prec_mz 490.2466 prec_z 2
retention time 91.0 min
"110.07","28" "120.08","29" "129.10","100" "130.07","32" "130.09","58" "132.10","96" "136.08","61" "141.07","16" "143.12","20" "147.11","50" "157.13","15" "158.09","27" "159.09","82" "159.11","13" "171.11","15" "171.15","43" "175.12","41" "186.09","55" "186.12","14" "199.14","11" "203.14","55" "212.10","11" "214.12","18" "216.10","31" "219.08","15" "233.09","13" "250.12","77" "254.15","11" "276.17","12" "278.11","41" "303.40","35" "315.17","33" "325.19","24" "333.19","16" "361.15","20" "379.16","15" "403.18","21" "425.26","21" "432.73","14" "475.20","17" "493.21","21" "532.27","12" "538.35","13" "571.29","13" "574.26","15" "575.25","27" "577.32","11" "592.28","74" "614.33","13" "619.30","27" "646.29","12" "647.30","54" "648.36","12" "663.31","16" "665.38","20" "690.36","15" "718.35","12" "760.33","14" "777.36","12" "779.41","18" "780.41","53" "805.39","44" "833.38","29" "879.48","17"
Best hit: NYTNVANAL, 99%
Chemical formula: C42H66N12O15; Theoretical neutral mass: 978.4771 Da; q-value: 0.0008; Protein match: Mitochondrial 2-oxoglutarate/malate carrier protein (Dmel\CG1907, Q9VAJ9); Protein positions: 156-164; Organism: Drosophila melanogaster; Measured neutral mass: 978.479 Da; Peptide ends: one end was not made by the enzyme; Stretches of unproven order: N1-Y2
Fragment annotation:
ion	m/z
y1	132.10
y2	203.14
b2	278.11
b3	379.16
b4	493.21
b5	592.28
b6	663.31
b7	777.36
b3-H2O	361.15
b4-H2O	475.20
b5-H2O	574.26
b5-NH3	575.25
b6-NH3	646.29
b7-NH3	760.33
a2	250.12
internal-TNV	315.17
immonium Y	136.08

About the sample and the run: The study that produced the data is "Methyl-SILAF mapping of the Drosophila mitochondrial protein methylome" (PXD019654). The sample comes from Drosophila melanogaster. The protein sample was treated with trypsin for digestion. Fragmentation: HCD.